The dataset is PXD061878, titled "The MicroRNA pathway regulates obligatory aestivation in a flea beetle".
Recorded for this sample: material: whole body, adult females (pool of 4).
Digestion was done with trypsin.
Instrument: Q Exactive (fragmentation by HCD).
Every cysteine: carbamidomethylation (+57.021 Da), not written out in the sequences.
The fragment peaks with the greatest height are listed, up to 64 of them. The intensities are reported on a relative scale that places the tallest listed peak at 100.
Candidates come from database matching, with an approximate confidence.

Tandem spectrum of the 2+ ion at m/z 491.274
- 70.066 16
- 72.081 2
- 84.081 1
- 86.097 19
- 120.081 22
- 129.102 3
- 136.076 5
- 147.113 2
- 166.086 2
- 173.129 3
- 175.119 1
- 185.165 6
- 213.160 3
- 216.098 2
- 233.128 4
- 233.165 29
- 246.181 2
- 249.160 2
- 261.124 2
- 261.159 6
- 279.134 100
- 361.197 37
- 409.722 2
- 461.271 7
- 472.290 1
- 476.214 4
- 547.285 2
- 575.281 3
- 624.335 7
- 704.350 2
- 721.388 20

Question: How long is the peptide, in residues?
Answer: 8 residues long.

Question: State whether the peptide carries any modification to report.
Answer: No, nothing to report.

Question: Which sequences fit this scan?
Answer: LFPYSQVK (99%)

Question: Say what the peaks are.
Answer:
Imm-P	70.07
Imm-V	72.08
Imm-K-NH3	84.08
Imm-L/I	86.10
Imm-F	120.08
y1-H2O	129.10
Imm-Y	136.08
y1	147.11
SQ internal	216.10
PY-CO internal	233.13
a2	233.17
y2	246.18
PY internal	261.12
b2	261.16
y6++	361.20
y4	461.27
PYSQ internal	476.21
PYSQV internal	575.28
y5	624.34
y6	721.39

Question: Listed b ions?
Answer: b2.